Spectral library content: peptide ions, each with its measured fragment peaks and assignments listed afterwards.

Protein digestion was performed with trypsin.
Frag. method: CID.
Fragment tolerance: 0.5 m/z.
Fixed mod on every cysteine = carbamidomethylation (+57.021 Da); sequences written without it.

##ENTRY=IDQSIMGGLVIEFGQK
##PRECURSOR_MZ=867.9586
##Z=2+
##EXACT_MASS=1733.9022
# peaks
851.20 -> 100
850.19 -> 70
1178.57 -> 30 <y11>
855.85 -> 24
858.77 -> 20
829.98 -> 20
844.56 -> 20
848.11 -> 19
786.29 -> 18
1047.60 -> 17 <y10>
856.55 -> 17
849.11 -> 17
826.62 -> 16
1011.54 -> 15
1063.58 -> 15
809.45 -> 14
802.41 -> 14 <b8>
573.20 -> 13
933.13 -> 13
832.01 -> 13
1179.57 -> 13 <y11 iso1>
768.85 -> 12
721.37 -> 12 <y6>
840.53 -> 12
845.47 -> 12
898.61 -> 11
761.42 -> 11
991.66 -> 11
811.97 -> 11
831.12 -> 11
820.37 -> 11 <y7>
835.62 -> 11
784.99 -> 11
852.68 -> 10
614.13 -> 10
770.51 -> 10
803.89 -> 10
696.83 -> 10
714.69 -> 9
1120.18 -> 9
1098.53 -> 9
729.40 -> 9
1089.59 -> 9
836.60 -> 9
1144.49 -> 8
1014.40 -> 8
1256.60 -> 8 <b12>
833.24 -> 8
760.38 -> 8
901.96 -> 8
703.86 -> 8
956.34 -> 8
753.03 -> 8
990.38 -> 7
828.79 -> 7
766.00 -> 7
608.29 -> 7 <y5>
799.30 -> 7
929.99 -> 7
854.51 -> 7
800.73 -> 7
736.94 -> 7
1046.96 -> 7
907.41 -> 7
//
Chance of being right: 0.99

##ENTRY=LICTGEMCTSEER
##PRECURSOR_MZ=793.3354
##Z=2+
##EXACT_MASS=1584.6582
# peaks
680.21 -> 100 <y11^2>
776.08 -> 75
912.34 -> 34 <y7>
739.02 -> 33
775.09 -> 30
784.54 -> 29 <p-18^2>
1199.44 -> 25 <y10>
1359.41 -> 24 <y11>
1098.43 -> 20 <y9>
777.10 -> 18
671.07 -> 18
781.18 -> 17 <y6>
621.22 -> 16 <y5>
752.09 -> 15
1041.38 -> 14 <y8>
671.75 -> 14
1200.39 -> 14 <y10 iso1>
766.29 -> 14
782.46 -> 14
681.19 -> 13
565.11 -> 13
674.37 -> 13 <b6>
757.05 -> 12
704.48 -> 11
913.52 -> 11 <y7 iso1>
711.05 -> 10
757.76 -> 10
695.27 -> 10
615.53 -> 9
387.07 -> 9 <b3>
670.41 -> 9
355.29 -> 9
1016.48 -> 8
1005.53 -> 8
735.52 -> 8
557.26 -> 8
856.29 -> 8
743.84 -> 8
520.13 -> 8 <y4>
653.22 -> 7
1093.49 -> 7
686.31 -> 7
703.64 -> 7
774.40 -> 7
772.98 -> 7
600.21 -> 7 <y10^2>
741.12 -> 7
849.21 -> 7
629.16 -> 7
762.39 -> 6
665.24 -> 6
608.98 -> 6
1360.37 -> 6 <y11 iso1>
721.90 -> 6
919.88 -> 6
379.34 -> 6
548.88 -> 6
1066.30 -> 6 <b9>
724.42 -> 5
736.77 -> 5 <y12^2>
584.33 -> 5
702.04 -> 5
712.17 -> 5
687.17 -> 5
//
Chance of being right: 0.99

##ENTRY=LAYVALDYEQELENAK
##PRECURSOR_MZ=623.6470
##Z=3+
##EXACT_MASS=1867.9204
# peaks
606.17 -> 100
605.31 -> 42
607.10 -> 38
588.05 -> 31
614.16 -> 29
760.37 -> 22 <b13-18^2>
611.11 -> 17
461.16 -> 15 <y4>
631.24 -> 15 <b6>
614.84 -> 13
411.99 -> 12
574.33 -> 12 <y5>
421.08 -> 12
703.25 -> 11 <y6>
586.87 -> 10
582.42 -> 10
604.01 -> 9
589.04 -> 9
541.25 -> 9
711.86 -> 9 <y12^2>
502.83 -> 9
603.06 -> 9
602.31 -> 9
676.30 -> 9 <y11^2>
542.01 -> 9
862.02 -> 8 <b15^2>
526.16 -> 8
842.74 -> 7
843.52 -> 7
632.37 -> 7 <b6 iso1>
608.41 -> 7
834.33 -> 7
596.40 -> 7
611.90 -> 7
704.37 -> 7 <y6 iso1>
831.37 -> 7 <y7>
726.45 -> 7
584.31 -> 7
1001.51 -> 7
556.31 -> 7
500.47 -> 7
553.39 -> 6
648.29 -> 6
612.92 -> 6
477.91 -> 6
581.13 -> 6
521.27 -> 6
585.79 -> 6
447.16 -> 5 <b4>
746.34 -> 5 <b7>
909.46 -> 5 <b8>
422.00 -> 5
542.84 -> 5
687.74 -> 5
489.93 -> 5
547.93 -> 5
413.05 -> 5
507.23 -> 5
575.25 -> 5 <y5 iso1>
462.07 -> 5 <y4 iso1>
536.18 -> 5
573.64 -> 5
761.31 -> 5
515.25 -> 5
//
Chance of being right: 0.99